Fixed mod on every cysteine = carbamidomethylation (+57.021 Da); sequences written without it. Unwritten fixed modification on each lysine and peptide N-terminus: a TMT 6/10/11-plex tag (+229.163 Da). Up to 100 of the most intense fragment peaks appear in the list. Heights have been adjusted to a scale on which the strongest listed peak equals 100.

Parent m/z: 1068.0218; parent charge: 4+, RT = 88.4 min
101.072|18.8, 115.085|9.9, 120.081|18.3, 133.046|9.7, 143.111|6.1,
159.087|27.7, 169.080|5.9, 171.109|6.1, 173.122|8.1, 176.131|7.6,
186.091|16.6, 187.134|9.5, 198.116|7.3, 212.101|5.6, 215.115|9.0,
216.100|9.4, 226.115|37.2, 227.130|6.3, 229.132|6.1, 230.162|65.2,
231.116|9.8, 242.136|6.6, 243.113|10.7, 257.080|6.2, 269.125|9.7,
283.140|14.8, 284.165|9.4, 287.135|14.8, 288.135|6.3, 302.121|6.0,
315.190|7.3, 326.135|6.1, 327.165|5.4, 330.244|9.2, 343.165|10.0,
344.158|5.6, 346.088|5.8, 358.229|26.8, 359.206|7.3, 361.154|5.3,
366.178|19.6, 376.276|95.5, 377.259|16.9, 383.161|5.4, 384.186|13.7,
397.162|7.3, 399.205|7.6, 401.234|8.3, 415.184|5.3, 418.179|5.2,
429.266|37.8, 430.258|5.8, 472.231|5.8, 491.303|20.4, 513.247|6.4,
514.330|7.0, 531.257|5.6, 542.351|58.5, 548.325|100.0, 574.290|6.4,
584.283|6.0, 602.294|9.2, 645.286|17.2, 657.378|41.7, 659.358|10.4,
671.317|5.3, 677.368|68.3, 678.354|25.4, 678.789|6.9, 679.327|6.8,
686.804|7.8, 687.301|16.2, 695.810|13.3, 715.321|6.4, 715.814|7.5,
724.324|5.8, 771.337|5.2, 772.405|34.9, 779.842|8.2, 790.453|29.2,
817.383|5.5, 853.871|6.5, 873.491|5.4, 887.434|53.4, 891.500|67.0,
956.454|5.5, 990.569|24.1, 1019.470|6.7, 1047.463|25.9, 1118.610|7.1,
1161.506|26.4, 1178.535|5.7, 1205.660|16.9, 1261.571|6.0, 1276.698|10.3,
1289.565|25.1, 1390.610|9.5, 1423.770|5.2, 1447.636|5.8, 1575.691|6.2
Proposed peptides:
1) QAIDDDCNQTGQMTAGLLDWPQGTFASQVTLEGDK, probability 0.99
Mods: only the fixed ones
Formula: C176[13C]8H288N46[15N]2O64S2
Calculated monoisotopic mass: 4268.0407 Da
Share of listed intensity explained: 61%
Bonds covered: 22 of 34
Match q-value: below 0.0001
What each peak is:
548.325	y3
376.276	y1
677.368	y4
891.500	y6
542.351	b3
887.434	b6
657.378	b4
429.266	b2
772.405	b5
790.453	y5
358.229	b1
1161.506	b8
1047.463	b7
1289.565	b9
990.569	y7
491.303	y2
101.072	Imm-Q
120.081	Imm-F
1205.660	y9
287.135	QTG internal
283.140	PQG internal
384.186	PQGT internal
659.358	y4-H2O
1276.698	y10
269.125	QTG-H2O internal
1390.610	b10
216.100	SQ internal
602.294	PQGTFA internal
1019.470	a7
1575.691	b12
1261.571	a9
346.088	DDD internal
1447.636	b11
531.257	PQGTF internal
344.158	NQT internal
873.491	y6-H2O
361.154	QMT internal
415.184	AIDD internal
1423.770	y11
418.179	TGQM internal

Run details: Derived from Mus musculus. Sample details: material: skeletal muscle. Digestion protease: trypsin. MS/MS acquired on Q Exactive HF.